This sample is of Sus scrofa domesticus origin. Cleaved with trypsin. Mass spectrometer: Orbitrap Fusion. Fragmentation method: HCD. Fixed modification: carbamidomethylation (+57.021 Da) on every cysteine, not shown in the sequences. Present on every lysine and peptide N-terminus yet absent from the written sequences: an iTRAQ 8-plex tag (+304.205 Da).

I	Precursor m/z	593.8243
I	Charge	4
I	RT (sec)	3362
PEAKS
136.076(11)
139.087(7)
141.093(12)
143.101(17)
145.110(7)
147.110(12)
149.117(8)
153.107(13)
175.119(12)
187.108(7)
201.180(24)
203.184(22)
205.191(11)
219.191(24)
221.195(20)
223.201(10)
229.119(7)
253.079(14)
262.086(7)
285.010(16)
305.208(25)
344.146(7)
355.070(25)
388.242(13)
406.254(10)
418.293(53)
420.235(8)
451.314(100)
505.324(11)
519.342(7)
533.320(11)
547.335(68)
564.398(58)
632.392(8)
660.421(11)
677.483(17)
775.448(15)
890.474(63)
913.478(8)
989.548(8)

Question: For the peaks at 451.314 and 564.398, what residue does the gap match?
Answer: The separation is 113.084, consistent with leucine or isoleucine (L/I) at residue mass 113.084.

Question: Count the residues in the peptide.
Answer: A total of 15 residues.

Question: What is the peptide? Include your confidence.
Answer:
- LELDDVTSNM[+15.9949]EQIIK | 0.99

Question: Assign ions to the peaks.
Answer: 451.314 = y1 +K, 564.398 = y2 +I, 677.483 = y3 +I, 913.478 = y13^2, 418.293 = b1 +L, 547.335 = b2 +E, 660.421 = b3 +L, 775.448 = b4 +D, 890.474 = b5 +D, 989.548 = b6 +V, 519.342 = a2, 229.119 = internal LD, 262.086 = internal NM[+15.9949], 344.146 = internal LDD

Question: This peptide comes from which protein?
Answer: Myosin-7 (MYH7, P79293), residues 1226 to 1240; it is shared, with other genes numbering 17.